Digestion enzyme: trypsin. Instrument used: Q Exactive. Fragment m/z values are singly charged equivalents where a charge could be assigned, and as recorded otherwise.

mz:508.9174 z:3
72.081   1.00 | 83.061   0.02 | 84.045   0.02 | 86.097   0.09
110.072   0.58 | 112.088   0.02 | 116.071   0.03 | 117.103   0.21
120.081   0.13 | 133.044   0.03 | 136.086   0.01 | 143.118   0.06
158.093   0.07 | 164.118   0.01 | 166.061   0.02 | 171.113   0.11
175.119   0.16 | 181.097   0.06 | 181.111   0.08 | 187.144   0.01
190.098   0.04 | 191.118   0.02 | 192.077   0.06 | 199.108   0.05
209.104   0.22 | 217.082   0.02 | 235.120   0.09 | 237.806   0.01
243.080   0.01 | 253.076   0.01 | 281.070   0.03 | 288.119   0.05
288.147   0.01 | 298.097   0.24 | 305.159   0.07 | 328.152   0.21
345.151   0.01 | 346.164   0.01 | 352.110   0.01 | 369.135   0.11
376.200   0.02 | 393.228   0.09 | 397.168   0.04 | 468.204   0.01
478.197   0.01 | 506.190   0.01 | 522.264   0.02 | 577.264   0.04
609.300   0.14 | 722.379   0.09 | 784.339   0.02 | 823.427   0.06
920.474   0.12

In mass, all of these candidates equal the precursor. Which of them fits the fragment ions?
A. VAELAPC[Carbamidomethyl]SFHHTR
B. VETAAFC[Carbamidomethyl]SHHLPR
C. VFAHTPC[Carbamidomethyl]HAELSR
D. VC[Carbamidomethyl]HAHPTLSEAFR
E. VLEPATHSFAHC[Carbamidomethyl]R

D. Match counts for b and y ions: 2 for A, 1 for B, 1 for C, 10 for D and 1 for E.

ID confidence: 0.99
Ion assignments: {"175.12": "y1 +R", "393.23": "y3 +AF", "522.26": "y4 +E", "609.30": "y5 +S", "305.16": "y5++", "722.38": "y6 +L", "823.43": "y7 +T", "920.47": "y8 +P", "397.17": "b3 +VC[Carbamidomethyl]H", "468.20": "b4 +A", "158.09": "y1-NH3", "376.20": "y3-NH3", "171.11": "int. PT-CO", "181.10": "int. PT-H2O", "199.11": "int. PT", "209.10": "int. HA", "217.08": "int. SE", "235.12": "int. HP", "288.12": "int. SEA", "298.10": "int. C[Carbamidomethyl]H", "346.16": "int. HAH", "369.14": "int. C[Carbamidomethyl]HA", "506.19": "int. C[Carbamidomethyl]HAH", "72.08": "immonium V", "84.05": "immonium E-H2O", "86.10": "immonium L/I", "110.07": "immonium H", "112.09": "immonium R-NH3", "120.08": "immonium F", "133.04": "immonium C(cam)"}